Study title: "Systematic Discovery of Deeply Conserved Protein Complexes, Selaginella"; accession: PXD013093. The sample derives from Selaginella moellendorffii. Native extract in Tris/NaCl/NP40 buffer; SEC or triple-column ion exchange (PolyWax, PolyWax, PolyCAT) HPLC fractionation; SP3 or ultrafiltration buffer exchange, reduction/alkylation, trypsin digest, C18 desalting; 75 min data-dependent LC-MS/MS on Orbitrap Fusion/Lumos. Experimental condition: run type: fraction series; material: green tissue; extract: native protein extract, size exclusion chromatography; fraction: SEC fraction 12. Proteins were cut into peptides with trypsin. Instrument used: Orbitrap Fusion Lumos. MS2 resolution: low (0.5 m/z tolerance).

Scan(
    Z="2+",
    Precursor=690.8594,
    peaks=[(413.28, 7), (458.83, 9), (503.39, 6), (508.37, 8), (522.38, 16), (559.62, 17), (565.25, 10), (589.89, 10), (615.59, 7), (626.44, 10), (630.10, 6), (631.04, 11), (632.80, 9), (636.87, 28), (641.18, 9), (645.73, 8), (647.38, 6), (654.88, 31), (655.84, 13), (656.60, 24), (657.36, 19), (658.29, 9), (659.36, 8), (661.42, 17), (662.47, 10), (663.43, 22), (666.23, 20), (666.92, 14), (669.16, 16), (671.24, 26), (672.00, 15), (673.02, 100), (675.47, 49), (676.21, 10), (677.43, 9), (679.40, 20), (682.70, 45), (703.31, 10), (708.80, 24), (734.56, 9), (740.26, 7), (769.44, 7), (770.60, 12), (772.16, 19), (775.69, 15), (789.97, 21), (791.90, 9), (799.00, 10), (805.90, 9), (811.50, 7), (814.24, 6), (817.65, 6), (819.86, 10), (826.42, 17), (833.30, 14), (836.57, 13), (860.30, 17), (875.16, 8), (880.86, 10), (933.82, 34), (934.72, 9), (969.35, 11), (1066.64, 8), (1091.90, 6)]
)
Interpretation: SDSSAPQPPAKPAK (very likely)
Mods: none | Matched intensity: 11% | Bond coverage: 6 of 13 | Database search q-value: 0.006 | Neutral mass: 1379.704 Da | Order taken from the database: S1-S3, S4-A5, P9-K11, P12-K14
Matched peaks:
- 708.80: y7
- 836.57: y8
- 933.82: y9
- 1091.90: y11
- 770.60: b8
- 1066.64: b11
- 934.72: y9+i